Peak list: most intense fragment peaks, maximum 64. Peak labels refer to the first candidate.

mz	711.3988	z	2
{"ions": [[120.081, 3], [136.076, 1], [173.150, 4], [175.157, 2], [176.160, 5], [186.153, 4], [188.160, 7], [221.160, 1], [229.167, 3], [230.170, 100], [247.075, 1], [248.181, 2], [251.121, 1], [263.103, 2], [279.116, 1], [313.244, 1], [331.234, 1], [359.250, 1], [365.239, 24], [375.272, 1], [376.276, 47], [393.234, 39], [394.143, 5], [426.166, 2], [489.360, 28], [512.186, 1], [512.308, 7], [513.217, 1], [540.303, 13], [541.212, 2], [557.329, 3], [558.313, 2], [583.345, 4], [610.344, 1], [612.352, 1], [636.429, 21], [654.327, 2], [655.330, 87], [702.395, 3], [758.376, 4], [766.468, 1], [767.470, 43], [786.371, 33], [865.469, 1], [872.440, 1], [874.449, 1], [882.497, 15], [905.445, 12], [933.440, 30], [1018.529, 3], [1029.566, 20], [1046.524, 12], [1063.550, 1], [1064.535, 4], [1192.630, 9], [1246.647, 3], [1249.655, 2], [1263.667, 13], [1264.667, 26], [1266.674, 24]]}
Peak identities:
F immonium: 120.081
Y immonium: 136.076
intact tag: 230.170
internal DM: 247.075
internal MF-CO: 251.121
internal FD: 263.103
internal MF: 279.116
y1-NH3: 359.250
a1: 365.239
y1: 376.276
b1: 393.234
internal FDM: 394.143
y2: 489.360
a2: 512.308
b2: 540.303
internal FDMF: 541.212
y3: 636.429
b3: 655.330
precursor-H2O(2+): 702.395
a4: 758.376
y4: 767.470
b4: 786.371
y5-NH3: 865.469
y5: 882.497
a5: 905.445
b5: 933.440
a6: 1018.529
y6: 1029.566
b6: 1046.524
Candidate: (tmt)-YFDMFLK(tmt) (firm, 99%)
Mods: a TMT 6/10/11-plex tag on the N-terminus and a TMT 6/10/11-plex tag on K7; Theoretical neutral mass: 1420.7830 Da; Mass error: +0.0 ppm; Explained intensity: 81%; Bond coverage: 6 of 6; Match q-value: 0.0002; Order taken from the database: none

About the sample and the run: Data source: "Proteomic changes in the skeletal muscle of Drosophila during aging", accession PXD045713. Species: Drosophila melanogaster. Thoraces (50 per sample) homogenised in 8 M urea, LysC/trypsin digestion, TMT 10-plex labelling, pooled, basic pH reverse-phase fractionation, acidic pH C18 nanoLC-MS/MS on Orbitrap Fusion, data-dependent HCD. Sample details: run type: fraction series; strain: w1118; material: thorax (skeletal muscle), male; mixed conditions: age 1 week and 8 weeks; fraction: 14. The protease used was trypsin. Fragmentation by HCD; spectra measured on Orbitrap Fusion.